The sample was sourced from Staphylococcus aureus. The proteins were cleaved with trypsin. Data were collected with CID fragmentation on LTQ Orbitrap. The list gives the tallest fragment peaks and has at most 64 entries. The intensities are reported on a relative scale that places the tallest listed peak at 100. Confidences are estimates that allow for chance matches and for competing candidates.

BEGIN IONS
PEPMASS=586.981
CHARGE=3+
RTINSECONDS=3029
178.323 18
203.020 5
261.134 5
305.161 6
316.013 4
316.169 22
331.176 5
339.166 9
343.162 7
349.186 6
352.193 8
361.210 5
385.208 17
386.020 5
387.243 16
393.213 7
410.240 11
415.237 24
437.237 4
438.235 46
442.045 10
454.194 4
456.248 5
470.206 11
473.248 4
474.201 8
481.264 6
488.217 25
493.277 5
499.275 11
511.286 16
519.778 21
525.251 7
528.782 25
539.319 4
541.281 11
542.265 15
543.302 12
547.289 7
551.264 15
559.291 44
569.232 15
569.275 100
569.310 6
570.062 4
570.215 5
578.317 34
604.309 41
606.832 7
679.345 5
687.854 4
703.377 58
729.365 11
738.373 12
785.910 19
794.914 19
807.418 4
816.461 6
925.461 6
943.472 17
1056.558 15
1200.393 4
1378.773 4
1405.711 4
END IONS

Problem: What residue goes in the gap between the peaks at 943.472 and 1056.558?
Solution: The gap is 113.086, which matches leucine or isoleucine (L/I), residue mass 113.084.

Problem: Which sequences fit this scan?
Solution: GIITDLDNTLVGWDVK
ID confidence: confident, 99%

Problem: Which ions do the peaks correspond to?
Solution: 703.377 [y6]; 604.309 [y5]; 785.910 [y14-H2O++]; 794.914 [y14++]; 943.472 [b9]; 1056.558 [b10]; 738.373 [y13++]; 729.365 [y13-H2O++]; 352.193 [y6++]; 343.162 [internal-LDN]; 547.289 [y4]; 925.461 [b9-H2O]; 816.461 [y7]; 361.210 [y3]; 687.854 [y12++]

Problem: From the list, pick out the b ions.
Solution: b9 and b10.

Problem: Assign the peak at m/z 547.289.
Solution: What appears at m/z 547.289 is y4, namely the last 4 residues (WDVK), charge 1+.

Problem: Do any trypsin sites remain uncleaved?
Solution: No missed sites.